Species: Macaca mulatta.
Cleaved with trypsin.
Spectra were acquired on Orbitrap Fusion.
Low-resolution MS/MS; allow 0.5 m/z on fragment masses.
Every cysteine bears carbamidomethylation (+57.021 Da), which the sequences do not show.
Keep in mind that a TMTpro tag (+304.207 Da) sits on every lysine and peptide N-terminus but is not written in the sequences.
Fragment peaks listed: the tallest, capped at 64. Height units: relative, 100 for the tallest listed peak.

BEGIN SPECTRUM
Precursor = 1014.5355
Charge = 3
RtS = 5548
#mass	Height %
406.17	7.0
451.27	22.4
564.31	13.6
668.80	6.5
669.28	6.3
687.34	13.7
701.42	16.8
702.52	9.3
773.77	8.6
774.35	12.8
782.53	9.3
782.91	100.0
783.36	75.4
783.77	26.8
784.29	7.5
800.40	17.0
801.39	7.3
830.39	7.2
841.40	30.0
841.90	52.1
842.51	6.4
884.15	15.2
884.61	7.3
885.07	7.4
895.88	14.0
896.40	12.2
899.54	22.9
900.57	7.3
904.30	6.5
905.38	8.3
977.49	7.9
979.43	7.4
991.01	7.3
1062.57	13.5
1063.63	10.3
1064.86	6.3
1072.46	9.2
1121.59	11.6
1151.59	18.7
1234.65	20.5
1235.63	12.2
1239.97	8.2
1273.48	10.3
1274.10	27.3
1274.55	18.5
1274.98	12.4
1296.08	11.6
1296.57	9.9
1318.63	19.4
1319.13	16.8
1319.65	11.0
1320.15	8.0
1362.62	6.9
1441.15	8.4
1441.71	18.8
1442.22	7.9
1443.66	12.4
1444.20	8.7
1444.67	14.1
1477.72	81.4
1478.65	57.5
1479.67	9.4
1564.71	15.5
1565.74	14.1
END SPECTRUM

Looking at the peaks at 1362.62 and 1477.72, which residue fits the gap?
The residue matching the gap of 115.10 is aspartate (D), residue mass 115.03.

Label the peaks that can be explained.
- 451.27: y1
- 564.31: y2
- 701.42: y3
- 830.39: y4
- 977.49: y5
- 1151.59: y7
- 668.80: y9++
- 1564.71: y11
- 782.91: y11++
- 904.30: y13++
- 1072.46: y16++
- 1121.59: y17++
- 1319.13: y21++
- 406.17: b1
- 687.34: b4
- 800.40: b5
- 899.54: b6
- 1062.57: b7
- 1234.65: b9
- 1362.62: b10
- 1477.72: b11
- 1239.97: b20++
- 1296.08: b21++
- 702.52: y3 13C
- 801.39: b5 13C
- 900.57: b6 13C
- 1063.63: b7 13C
- 1235.63: b9 13C
- 1478.65: b11 13C
- 1565.74: y11 13C

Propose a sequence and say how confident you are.
TPALIVYGDQDPMGQSSFEHLK
Probability correct: 99%
Runners-up: none

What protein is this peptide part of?
Putative protein-lysine deacylase ABHD14B (ABHD14B, A0A5F7ZH65), residues 217 to 238; number of other genes with the same peptide: 1.

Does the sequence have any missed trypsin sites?
No, none.